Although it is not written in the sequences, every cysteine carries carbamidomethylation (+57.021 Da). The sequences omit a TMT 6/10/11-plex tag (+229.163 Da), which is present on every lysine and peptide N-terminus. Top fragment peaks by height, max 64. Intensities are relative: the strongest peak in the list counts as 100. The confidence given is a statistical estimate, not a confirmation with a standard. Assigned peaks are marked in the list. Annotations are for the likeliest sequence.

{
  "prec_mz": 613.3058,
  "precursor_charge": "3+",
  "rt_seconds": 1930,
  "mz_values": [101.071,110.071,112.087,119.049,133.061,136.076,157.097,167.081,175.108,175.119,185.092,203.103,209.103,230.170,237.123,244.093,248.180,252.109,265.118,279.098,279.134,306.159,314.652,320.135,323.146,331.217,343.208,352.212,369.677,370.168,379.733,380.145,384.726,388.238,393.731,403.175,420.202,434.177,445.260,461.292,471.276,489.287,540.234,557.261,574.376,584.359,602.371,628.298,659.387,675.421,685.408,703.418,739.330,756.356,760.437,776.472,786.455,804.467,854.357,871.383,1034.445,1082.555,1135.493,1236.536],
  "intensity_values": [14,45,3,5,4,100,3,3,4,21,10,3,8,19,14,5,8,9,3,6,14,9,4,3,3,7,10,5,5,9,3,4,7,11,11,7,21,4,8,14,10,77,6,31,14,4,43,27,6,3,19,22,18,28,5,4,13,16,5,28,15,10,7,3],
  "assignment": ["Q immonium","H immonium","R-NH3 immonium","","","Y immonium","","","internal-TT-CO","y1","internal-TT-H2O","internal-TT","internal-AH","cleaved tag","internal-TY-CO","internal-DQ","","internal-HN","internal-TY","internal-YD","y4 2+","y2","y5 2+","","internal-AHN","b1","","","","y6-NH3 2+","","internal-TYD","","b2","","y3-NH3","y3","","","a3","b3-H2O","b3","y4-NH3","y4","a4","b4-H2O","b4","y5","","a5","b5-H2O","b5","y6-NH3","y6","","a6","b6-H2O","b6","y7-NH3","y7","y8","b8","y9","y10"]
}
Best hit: TGTITTYDQAHNMR (0.99)
Theoretical neutral mass: 1836.8991 Da | Precursor mass error: -1.9 ppm | Matched intensity: 90% | Cleavages seen: 13 of 13 | Taxon: Oreochromis niloticus

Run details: The sample was obtained from Oreochromis niloticus niloticus. The sample: fraction: 10. Digestion of the proteins employed trypsin. MS2 spectra: HCD, acquired on Q Exactive.